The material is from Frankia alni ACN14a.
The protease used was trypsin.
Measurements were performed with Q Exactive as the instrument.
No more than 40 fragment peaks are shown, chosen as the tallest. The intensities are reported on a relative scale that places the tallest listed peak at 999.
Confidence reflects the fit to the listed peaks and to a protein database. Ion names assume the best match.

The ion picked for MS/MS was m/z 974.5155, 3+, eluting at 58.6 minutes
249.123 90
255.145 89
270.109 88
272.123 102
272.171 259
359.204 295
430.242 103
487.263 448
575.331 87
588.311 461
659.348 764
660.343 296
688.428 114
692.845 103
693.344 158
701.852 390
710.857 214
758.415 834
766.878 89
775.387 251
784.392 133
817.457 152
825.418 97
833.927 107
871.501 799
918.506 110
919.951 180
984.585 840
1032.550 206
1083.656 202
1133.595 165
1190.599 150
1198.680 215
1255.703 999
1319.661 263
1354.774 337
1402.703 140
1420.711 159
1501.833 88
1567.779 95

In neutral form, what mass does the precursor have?
2920.525 Da, the result of (m/z minus 1.00728) times 3.

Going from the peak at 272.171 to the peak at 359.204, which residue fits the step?
The gap amounts to 87.033; the matching residue is serine (S) at residue mass 87.032.

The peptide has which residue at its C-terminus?
Arginine, R.

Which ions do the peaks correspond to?
272.171: y2 +PR, 359.204: y3 +S, 430.242: y4 +A, 487.263: y5 +G, 588.311: y6 +T, 659.348: y7 +A, 758.415: y8 +V, 871.501: y9 +L, 984.585: y10 +I, 1083.656: y11 +V, 1198.680: y12 +D, 1255.703: y13 +G, 1354.774: y14 +V, 1501.833: y15 +F, 575.331: b6, 817.457: b8 +IE, 918.506: b9 +T, 1032.550: b10 +N, 1133.595: b11 +T, 1319.661: b13 +GE, 1420.711: b14 +T, 710.857: b14++, 1567.779: b15 +F, 784.392: b15++, 833.927: b16++ +V, 919.951: b18++ +GD, 255.145: y2-NH3, 1402.703: b14-H2O, 701.852: b14-H2O++, 775.387: b15-H2O++, 825.418: b16-NH3++, 249.123: internal TF, 272.123: internal VGD

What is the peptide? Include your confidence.
LVGPHAIETNTGETFVGDVILVATGASPR, 99%